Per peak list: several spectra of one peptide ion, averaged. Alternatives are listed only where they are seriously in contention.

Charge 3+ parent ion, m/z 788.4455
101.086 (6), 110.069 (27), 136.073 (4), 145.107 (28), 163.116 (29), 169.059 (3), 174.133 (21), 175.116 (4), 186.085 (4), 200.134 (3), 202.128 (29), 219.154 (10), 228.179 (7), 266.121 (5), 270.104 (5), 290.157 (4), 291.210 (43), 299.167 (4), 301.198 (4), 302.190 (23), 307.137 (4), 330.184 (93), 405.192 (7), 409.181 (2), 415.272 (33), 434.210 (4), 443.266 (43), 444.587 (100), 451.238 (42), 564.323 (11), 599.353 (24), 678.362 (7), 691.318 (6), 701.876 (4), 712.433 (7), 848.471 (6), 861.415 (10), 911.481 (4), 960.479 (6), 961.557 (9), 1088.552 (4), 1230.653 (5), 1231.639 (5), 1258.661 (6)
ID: (itraq4)-GQIVGIHQRPGDLGLNIC(cam)K(itraq4), probability 99%
Molecular formula: C97[13C]6H175N31[15N]2O28S
Explained intensity: 67%
Protein: Putative elongation factor TypA-like SVR3, chloroplastic (SVR3, F4K410)
Position in protein: 598-616
Protein's organism: Arabidopsis thaliana
Labelled peaks: 110.069 is imm(H), 145.107 is cleaved tag, 174.133 is a1, 202.128 is b1, 266.121 is int HQ, 270.104 is int PGD, 291.210 is y1, 302.190 is a2, 330.184 is b2, 415.272 is a3, 434.210 is y2-NH3, 443.266 is b3, 451.238 is y2, 564.323 is y3, 599.353 is b5, 678.362 is y4, 701.876 is b12²⁺, 712.433 is b6, 848.471 is y6, 911.481 is y15²⁺, 1230.653 is y10, 1231.639 is y10 13C

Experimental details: The origin of the sample is Arabidopsis thaliana. Fragmentation by HCD.